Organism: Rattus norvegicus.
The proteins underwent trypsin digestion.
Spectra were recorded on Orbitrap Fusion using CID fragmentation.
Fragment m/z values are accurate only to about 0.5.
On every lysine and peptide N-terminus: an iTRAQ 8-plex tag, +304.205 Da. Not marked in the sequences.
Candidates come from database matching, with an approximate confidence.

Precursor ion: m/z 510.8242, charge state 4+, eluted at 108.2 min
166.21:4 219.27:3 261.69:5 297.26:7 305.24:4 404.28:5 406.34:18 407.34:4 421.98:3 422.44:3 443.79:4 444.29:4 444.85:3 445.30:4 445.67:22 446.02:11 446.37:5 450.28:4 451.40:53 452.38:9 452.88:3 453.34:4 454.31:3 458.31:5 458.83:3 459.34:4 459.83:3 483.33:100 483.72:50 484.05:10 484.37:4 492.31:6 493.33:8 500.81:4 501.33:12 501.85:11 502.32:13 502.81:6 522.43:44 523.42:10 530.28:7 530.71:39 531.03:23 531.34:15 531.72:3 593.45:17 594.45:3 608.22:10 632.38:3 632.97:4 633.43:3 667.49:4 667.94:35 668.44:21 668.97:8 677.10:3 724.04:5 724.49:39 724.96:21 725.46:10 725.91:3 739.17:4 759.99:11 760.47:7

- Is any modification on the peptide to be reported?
  The answer is no.

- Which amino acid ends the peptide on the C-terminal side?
  That is lysine (K).

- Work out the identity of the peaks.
  451.40 is y1 +K | 522.43 is y2 +A | 593.45 is y3 +A | 531.34 is y9(2+) | 667.94 is b8(2+) | 724.49 is b9(2+) +L | 759.99 is b10(2+) +A | 452.38 is y1+i | 523.42 is y2+i | 594.45 is y3+i

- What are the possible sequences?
  KLEAAAAALAAK, 0.98

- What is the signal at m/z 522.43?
  m/z 522.43 corresponds to y2, i.e. the last 2 residues (AK), charge 1+.

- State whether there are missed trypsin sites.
  The peptide has 1, after K1.

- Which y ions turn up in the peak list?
  y1, y2, y3 and y9.